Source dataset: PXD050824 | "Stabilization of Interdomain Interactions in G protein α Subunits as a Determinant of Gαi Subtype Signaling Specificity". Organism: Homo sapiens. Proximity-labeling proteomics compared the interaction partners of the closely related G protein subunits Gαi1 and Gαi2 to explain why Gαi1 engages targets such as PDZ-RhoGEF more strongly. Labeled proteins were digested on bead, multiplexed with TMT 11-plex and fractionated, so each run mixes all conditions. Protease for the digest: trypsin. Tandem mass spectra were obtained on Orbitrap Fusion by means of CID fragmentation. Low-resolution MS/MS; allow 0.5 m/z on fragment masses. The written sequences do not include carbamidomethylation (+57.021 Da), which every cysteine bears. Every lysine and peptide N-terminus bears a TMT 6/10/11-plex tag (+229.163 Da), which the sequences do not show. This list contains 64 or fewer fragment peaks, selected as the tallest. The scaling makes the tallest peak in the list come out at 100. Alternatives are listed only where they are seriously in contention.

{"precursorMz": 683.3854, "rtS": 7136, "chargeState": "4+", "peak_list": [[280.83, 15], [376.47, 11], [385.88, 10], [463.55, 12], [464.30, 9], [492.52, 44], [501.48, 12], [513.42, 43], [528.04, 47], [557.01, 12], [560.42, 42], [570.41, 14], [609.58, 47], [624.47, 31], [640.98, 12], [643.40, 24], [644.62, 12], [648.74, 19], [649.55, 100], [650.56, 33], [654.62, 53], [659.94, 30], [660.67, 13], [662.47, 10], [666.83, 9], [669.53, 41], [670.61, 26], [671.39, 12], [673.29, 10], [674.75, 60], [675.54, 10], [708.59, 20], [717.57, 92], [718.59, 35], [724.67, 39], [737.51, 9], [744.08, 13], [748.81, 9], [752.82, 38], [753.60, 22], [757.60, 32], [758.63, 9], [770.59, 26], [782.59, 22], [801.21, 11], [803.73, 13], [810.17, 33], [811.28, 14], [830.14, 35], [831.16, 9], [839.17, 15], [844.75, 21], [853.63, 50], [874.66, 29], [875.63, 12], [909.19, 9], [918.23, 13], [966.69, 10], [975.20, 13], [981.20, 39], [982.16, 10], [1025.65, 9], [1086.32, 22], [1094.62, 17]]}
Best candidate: LQVVLNESNADTYAGRPLPSK [99%]
Theoretical neutral mass: 2729.5118 Da
Precursor mass error: +0.3 ppm
Explained intensity: 57%
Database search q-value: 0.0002
Protein match: Structural maintenance of chromosomes flexible hinge domain-containing protein 1 (SMCHD1, A6NHR9)
Position in protein: 792-812
Precursor neutral mass: 2729.512 Da
Fragment annotation:
mz,ion
376.47,y1
463.55,y2
560.42,y3
280.83,y3++
770.59,y5
385.88,y5++
492.52,y7++
528.04,y8++
609.58,y9++
659.94,y10++
717.57,y11++
752.82,y12++
810.17,y13++
853.63,y14++
918.23,y15++
975.20,y16++
570.41,b3
669.53,b4
782.59,b5
1025.65,b7
649.55,b10++
757.60,b12++
839.17,b13++
874.66,b14++
981.20,b16++
1086.32,b18++
1094.62,b8-H2O
830.14,b13-H2O++